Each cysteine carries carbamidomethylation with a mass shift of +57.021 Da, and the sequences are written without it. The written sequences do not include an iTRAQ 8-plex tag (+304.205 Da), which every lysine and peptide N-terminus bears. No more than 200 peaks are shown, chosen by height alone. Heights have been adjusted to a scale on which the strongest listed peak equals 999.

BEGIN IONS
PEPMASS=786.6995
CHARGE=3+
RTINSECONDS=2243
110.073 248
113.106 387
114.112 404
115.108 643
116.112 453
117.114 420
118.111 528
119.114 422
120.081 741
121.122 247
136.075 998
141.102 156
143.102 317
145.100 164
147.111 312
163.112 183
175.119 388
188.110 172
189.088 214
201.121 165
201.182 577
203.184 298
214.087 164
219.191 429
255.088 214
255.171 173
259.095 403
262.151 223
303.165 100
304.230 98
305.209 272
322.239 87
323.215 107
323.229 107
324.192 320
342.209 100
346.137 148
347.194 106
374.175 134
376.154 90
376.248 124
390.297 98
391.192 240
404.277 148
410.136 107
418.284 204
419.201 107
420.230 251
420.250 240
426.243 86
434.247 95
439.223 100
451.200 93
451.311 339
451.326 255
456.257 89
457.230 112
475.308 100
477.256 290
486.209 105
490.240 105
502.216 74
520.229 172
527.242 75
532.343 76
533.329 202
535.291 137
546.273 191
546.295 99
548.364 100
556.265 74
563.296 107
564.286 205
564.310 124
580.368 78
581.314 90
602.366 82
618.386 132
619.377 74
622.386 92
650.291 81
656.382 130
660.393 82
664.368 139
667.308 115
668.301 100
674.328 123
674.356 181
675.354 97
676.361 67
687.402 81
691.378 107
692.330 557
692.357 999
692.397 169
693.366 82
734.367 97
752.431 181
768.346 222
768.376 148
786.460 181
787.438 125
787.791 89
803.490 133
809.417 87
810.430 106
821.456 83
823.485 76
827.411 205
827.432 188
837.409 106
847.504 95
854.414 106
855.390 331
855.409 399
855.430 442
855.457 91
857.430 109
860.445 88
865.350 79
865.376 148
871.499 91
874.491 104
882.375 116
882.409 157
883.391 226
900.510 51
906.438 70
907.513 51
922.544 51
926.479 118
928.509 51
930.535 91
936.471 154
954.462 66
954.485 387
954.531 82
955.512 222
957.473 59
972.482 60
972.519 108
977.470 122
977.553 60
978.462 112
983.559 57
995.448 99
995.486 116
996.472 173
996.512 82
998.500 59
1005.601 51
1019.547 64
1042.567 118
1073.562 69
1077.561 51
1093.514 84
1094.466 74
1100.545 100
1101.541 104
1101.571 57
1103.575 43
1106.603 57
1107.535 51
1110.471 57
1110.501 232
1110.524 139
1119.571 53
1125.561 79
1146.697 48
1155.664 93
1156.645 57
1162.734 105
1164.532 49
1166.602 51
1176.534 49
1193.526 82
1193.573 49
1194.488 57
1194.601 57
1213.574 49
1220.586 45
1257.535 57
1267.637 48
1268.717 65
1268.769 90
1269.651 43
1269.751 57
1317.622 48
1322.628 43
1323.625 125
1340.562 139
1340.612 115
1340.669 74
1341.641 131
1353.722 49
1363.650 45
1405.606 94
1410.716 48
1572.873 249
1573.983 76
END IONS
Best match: DGSQYVFM(+15.99)DLNTFEESR (prob. 99%)
Chemical formula: C95[13C]7H152N25[15N]O36S | Bond coverage: 16 of 16 | Residues whose order the peaks leave open: none
Fragment matches:
175.119	y1
262.151	y2
391.192	y3
520.229	y4
667.308	y5
768.346	y6
882.409	y7
995.486	y8
1110.501	y9
1257.535	y10
420.230	b1
477.256	b2
564.286	b3
692.357	b4
855.409	b5
954.485	b6
1101.541	b7
502.216	y4-H2O
865.376	y7-NH3
977.470	y8-H2O
1340.612	y11-CH4SO
546.273	b3-H2O
674.328	b4-H2O
837.409	b5-H2O
936.471	b6-H2O
827.411	a5
926.479	a6
376.154	int. M(+15.99)DL
410.136	int. FM(+15.99)D
136.075	Y immonium
305.209	tag ion
113.106	tag reporter
114.112	tag reporter
115.108	tag reporter
116.112	tag reporter
117.114	tag reporter
118.111	tag reporter
119.114	tag reporter
121.122	tag reporter
693.366	b4+i

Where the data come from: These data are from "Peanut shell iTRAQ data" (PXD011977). This sample is of Arachis hypogaea origin. Sample details: run type: fraction series; material: shell; extract: high-pH reversed-phase peptide fraction; itraq channels: mixed treatment conditions. The protease here was trypsin. Source instrument: TripleTOF 5600.